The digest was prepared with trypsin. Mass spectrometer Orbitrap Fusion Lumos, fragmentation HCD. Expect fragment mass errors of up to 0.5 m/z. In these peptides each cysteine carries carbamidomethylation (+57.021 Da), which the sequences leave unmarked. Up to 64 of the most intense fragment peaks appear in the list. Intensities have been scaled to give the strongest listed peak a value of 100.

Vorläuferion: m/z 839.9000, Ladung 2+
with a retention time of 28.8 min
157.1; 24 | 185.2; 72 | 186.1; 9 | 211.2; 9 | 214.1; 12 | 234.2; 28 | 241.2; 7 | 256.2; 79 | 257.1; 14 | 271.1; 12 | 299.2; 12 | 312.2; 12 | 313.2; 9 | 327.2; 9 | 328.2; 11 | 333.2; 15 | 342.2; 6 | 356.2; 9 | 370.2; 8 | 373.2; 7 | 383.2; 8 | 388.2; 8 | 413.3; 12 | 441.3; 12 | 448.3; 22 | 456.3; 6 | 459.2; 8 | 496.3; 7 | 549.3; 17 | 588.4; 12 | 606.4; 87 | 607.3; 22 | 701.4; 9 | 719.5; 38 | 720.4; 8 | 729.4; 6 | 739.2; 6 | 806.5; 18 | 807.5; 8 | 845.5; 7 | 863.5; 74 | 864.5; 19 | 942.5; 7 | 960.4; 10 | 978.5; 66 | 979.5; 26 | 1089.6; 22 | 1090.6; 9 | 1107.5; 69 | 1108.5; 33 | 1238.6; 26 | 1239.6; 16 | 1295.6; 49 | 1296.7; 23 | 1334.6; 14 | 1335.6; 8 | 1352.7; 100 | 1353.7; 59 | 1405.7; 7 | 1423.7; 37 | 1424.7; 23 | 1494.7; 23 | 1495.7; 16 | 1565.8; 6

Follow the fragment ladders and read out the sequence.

The precursor sits at m/z 839.9000 with charge 2+, so the neutral mass is 1677.785 Da.

y series, read from the C-terminus, starting from water plus a proton (19.018):
y2 234.2: +215.2 = possibly K/Q + S, or N + T (order not shown)
y3 333.2: +99.0 = V
y4 448.3: +115.1 = D
y5 549.3: +101.0 = T
y6 606.4: +57.1 = G
y7 719.5: +113.1 = L/I
y8 806.5: +87.0 = S
y9 863.5: +57.0 = G
y10 978.5: +115.0 = D
y11 1107.5: +129.0 = E
y12 1238.6: +131.1 = M
y13 1295.6: +57.0 = G
y14 1352.7: +57.1 = G
y15 1423.7: +71.0 = A
y16 1494.7: +71.0 = A
y17 1565.8: +71.1 = A
From the last y ion to the intact peptide (MH+): 113.0 = L/I

The b ions, taken from the N-terminus, build up from a proton (1.007):
b2 185.2: +184.2 = possibly A + L/I, or P + S (order not shown)
b3 256.2: +71.0 = A
b4 327.2: +71.0 = A
b(n) 441.3: +114.1 = a mass that would fit N, or G + G
b(n) 701.4: +260.1 = possibly E + M, or F + L/I, or L/I + M(+15.99), or P + Y (order not shown)
b(n) 960.4: +259.0 = possibly C(+57.02) + V, or K/Q + M (order not shown)

These steps get as far as LAAAGGMEDGSLGTDV{215.2}, leaving the gaps open. Read L as L or I.

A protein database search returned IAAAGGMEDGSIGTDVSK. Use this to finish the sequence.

SK accounts for the 215.2 gap (calc. 215.127).
Total: 1677.788 Da calculated, 1677.785 Da from the precursor.

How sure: very strong
Fragment ions:
y14 1352.7
y6 606.4
b3 256.2
y9 863.5
b2 185.2
y11 1107.5
y10 978.5
y14 13C 1353.7
y13 1295.6
y7 719.5
y15 1423.7
y11 13C 1108.5
y2 234.2
y12 1238.6
y10 13C 979.5
a2 157.1
y13 13C 1296.7
y16 1494.7
y15 13C 1424.7
y4 448.3
y11-H2O 1089.6
y6 13C 607.3
y9 13C 864.5
y8 806.5
y5 549.3
y16 13C 1495.7
y12 13C 1239.6
y3 333.2
y14-H2O 1334.6
a4 299.2
y6-H2O 588.4
b6 441.3
a6 413.3
b11 960.4
b8 701.4
b4 327.2
a5 356.2
y8 13C 807.5
y7 13C 720.4
y15-H2O 1405.7
b11-H2O 942.5
y9-H2O 845.5
y17 1565.8